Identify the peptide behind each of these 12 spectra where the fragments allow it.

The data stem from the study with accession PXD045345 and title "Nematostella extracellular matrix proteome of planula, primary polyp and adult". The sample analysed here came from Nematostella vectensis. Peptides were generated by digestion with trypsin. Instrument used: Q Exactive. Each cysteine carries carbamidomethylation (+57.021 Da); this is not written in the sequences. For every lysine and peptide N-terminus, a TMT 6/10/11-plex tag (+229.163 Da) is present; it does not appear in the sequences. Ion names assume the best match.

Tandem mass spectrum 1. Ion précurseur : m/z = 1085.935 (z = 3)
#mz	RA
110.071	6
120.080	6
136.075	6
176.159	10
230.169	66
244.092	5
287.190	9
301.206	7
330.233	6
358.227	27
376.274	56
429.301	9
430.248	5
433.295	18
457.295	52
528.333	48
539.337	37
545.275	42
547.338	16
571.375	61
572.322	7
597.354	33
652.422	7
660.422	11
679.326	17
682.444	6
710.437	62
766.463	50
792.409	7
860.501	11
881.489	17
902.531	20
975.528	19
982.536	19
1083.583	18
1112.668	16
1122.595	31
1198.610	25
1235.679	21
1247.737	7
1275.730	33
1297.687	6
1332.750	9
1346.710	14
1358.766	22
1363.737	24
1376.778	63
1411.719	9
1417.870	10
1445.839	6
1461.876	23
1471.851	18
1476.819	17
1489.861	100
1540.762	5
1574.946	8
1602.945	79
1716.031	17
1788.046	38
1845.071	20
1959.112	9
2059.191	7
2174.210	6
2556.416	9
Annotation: -
Peptide: no peptide assigned

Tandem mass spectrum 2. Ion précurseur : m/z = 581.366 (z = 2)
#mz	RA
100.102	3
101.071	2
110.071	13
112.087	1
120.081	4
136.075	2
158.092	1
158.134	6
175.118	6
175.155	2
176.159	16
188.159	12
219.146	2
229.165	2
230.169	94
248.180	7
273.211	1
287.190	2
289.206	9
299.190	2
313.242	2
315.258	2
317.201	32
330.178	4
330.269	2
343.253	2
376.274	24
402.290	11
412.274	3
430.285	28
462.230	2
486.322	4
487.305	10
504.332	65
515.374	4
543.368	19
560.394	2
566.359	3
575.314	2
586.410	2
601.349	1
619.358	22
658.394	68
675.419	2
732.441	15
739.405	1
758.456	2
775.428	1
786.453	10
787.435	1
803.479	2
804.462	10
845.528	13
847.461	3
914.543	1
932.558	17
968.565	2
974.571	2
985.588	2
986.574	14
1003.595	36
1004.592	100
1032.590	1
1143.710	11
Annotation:
- 230.169: tag ion
- 315.258: a1
- 343.253: b1
- 376.274: y1
- 402.290: a2
- 412.274: b2-H2O
- 430.285: b2
- 486.322: y3-H2O
- 487.305: y3-NH3
- 504.332: y3
- 515.374: a3
- 543.368: b3
- 601.349: y4-H2O
- 619.358: y4
- 658.394: b4
- 732.441: y5
- 758.456: a6
- 786.453: b6
Peptide: LSIDAGK [0.65]

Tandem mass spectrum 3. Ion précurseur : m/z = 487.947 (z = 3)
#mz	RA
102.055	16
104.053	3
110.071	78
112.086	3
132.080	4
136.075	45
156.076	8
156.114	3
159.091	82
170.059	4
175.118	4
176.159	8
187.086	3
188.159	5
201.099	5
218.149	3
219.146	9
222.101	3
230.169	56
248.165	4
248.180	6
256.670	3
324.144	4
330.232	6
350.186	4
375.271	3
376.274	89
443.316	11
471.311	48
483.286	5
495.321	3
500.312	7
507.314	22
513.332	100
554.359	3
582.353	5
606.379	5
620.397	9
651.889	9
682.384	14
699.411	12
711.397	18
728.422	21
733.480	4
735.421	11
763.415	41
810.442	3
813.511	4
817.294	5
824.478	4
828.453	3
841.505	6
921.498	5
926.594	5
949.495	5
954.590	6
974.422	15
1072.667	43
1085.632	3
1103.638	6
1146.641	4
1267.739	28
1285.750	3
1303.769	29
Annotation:
- 102.055: imm(E)
- 110.071: imm(H)
- 136.075: imm(Y)
- 159.091: imm(W)
- 230.169: tag ion
- 324.144: int(WH)
- 330.232: a1
- 376.274: y1
- 443.316: a2
- 471.311: b2
- 495.321: y2-H2O
- 513.332: y2
- 606.379: a3
- 682.384: y3-NH3
- 699.411: y3
- 735.421: a4
- 763.415: b4
- 810.442: y4-H2O
- 828.453: y4
- 921.498: a5
- 949.495: b5
Peptide: QIYEWHK [0.85]
Species: Nematostella vectensis

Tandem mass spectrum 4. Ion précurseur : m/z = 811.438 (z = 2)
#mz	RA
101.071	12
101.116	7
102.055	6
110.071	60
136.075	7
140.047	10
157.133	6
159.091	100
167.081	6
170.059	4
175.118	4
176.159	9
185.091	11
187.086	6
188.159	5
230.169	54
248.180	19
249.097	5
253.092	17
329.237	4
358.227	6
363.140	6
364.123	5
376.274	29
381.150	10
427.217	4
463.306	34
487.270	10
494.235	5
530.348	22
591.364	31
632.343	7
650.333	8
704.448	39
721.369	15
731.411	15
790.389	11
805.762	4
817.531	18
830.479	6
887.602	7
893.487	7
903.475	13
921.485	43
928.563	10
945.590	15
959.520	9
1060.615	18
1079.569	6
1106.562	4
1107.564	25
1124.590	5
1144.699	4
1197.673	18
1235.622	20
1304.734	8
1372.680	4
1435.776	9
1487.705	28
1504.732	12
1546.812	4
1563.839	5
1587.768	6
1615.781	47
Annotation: -
Peptide: no confident match

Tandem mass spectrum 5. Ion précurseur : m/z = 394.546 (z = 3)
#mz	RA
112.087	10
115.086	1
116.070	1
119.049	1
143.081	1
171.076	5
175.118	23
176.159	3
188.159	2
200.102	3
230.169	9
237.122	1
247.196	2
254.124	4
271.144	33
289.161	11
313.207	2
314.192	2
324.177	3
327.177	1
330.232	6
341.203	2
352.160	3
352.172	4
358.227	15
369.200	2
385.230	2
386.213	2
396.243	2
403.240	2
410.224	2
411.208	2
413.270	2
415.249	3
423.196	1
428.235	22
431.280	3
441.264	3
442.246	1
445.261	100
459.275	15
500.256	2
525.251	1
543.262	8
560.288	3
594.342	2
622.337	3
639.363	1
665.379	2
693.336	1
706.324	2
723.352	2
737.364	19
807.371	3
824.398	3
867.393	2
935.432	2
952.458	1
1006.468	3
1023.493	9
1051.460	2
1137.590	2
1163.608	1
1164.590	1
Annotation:
- 112.087: imm(R-NH3)
- 175.118: y1
- 230.169: tag ion
- 313.207: y2-H2O
- 314.192: y2-NH3
- 330.232: a1
- 358.227: b1
- 428.235: y3-NH3
- 431.280: a2
- 441.264: b2-H2O
- 442.246: b2-NH3
- 445.261: y3
- 459.275: b2
- 543.262: y4-NH3
- 560.288: y4
- 594.342: a3
- 622.337: b3
- 706.324: y5-NH3
- 723.352: y5
- 737.364: b4
- 807.371: y6-NH3
- 824.398: y6
Peptide: QTYDNRR [0.90]

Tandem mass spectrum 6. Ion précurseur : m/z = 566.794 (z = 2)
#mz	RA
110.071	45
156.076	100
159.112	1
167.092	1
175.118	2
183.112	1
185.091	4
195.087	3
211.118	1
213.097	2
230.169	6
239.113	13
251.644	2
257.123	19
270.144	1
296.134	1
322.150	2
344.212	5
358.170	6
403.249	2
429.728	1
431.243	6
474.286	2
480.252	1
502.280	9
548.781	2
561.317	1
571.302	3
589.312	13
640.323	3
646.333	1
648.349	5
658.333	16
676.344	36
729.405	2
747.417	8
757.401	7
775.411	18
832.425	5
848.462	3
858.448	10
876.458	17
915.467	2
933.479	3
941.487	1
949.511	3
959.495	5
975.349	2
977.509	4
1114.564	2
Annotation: -
Peptide: none found

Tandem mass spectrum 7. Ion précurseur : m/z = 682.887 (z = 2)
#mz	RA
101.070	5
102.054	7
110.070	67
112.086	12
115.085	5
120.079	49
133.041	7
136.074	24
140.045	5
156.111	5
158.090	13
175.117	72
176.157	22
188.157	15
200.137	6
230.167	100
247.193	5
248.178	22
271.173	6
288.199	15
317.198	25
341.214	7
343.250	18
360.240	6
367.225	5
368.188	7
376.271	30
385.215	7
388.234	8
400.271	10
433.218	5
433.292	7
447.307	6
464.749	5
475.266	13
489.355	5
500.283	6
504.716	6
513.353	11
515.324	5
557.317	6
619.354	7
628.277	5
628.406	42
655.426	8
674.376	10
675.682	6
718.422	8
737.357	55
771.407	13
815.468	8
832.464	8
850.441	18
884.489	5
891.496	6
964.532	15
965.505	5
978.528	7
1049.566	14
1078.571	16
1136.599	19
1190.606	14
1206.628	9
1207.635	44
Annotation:
- 112.086: imm(R-NH3)
- 120.079: imm(F)
- 158.090: y1-NH3
- 175.117: y1
- 230.167: tag ion
- 271.173: y2-NH3
- 288.199: y2
- 317.198: b1
- 341.214: int(ILN)
- 360.240: a2
- 385.215: y3-NH3
- 388.234: b2
- 475.266: b3
- 515.324: y4
- 628.406: y5
- 737.357: b5
- 850.441: b6
Peptide: SASFDILNLR [0.90]
Species: Nematostella vectensis

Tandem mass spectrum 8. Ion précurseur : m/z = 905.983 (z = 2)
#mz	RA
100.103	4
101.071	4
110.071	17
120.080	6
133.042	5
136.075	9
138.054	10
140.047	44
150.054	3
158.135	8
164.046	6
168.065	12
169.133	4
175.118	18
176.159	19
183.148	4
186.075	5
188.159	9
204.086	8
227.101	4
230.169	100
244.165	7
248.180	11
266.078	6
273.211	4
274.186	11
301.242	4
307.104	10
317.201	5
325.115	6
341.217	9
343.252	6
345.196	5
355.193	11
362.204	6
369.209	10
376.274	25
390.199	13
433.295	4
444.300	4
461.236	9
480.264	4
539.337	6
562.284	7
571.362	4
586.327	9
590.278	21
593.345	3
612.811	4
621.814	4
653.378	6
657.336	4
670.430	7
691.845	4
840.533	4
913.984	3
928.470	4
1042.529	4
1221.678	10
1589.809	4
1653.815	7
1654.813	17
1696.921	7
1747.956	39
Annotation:
- 133.042: imm(C(cam))
- 136.075: imm(Y)
- 230.169: tag ion
- 362.204: a1
- 376.274: y1
- 390.199: b1
- 461.236: b2
- 539.337: y2
- 562.284: a3
- 590.278: b3
- 653.378: y3
- 928.470: b7
- 1221.678: y9
Peptide: CAEPLGAMVNYK [0.90]
Species: Nematostella vectensis

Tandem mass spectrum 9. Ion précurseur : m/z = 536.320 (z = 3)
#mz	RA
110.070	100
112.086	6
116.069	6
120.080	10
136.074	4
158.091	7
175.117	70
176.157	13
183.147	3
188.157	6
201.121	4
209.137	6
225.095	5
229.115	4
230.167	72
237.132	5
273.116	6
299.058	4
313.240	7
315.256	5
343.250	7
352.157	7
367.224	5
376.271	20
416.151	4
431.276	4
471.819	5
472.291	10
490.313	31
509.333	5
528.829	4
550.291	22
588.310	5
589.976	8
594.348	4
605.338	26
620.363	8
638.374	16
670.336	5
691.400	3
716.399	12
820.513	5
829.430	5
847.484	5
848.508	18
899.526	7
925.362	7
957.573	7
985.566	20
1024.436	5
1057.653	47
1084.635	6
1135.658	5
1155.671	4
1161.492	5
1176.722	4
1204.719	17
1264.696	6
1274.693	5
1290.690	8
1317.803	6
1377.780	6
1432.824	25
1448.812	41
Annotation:
- 112.086: imm(R-NH3)
- 120.080: imm(F)
- 158.091: y1-NH3
- 175.117: y1
- 230.167: tag ion
- 273.116: y2-NH3
- 315.256: a1
- 343.250: b1
- 471.819: b4 2+
- 472.291: b2
- 550.291: y4
- 594.348: b6-NH3 2+
- 1057.653: b5
- 1135.658: y7
- 1176.722: a6
- 1204.719: b6
- 1264.696: y8
- 1317.803: b7
- 1432.824: b8
Peptide: IELKDFIDR [0.90]
Species: Nematostella vectensis

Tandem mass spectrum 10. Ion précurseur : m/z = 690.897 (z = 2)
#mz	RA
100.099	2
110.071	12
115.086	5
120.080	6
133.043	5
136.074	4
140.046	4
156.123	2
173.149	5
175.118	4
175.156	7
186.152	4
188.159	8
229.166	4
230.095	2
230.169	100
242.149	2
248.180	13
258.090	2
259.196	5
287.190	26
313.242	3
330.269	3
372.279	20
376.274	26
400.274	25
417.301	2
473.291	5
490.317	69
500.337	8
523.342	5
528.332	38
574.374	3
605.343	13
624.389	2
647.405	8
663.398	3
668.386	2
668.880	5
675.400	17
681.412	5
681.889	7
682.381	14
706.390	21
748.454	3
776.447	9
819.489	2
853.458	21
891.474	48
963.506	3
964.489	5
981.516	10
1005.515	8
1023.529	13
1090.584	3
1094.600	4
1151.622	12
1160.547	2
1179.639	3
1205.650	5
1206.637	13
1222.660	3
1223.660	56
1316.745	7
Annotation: -
Peptide: no peptide assigned

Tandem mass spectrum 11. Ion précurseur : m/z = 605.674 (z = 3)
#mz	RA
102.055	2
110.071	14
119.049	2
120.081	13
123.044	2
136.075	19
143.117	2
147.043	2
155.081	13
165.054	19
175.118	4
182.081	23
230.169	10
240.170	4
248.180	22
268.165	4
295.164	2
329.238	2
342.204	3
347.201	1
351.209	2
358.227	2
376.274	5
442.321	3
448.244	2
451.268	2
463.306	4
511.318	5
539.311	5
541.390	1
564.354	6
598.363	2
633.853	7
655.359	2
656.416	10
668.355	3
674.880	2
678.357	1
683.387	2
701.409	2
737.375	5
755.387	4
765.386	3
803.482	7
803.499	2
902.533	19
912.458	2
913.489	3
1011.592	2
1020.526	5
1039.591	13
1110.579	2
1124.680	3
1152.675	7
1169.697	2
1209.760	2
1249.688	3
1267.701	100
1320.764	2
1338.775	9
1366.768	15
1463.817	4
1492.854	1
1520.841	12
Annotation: -
Peptide: unknown

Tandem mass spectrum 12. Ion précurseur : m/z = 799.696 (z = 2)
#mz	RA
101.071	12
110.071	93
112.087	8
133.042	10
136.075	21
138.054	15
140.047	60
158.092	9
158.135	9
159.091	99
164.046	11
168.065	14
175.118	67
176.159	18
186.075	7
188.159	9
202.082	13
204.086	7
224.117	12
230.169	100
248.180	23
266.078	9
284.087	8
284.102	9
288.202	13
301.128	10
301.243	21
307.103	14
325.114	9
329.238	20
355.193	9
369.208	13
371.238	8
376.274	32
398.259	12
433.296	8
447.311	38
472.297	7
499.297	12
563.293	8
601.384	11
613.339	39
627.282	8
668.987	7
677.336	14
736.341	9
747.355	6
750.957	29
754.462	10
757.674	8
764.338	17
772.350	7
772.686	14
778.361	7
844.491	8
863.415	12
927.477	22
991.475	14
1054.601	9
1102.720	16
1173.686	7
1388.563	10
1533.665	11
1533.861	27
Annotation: -
Peptide: no confident match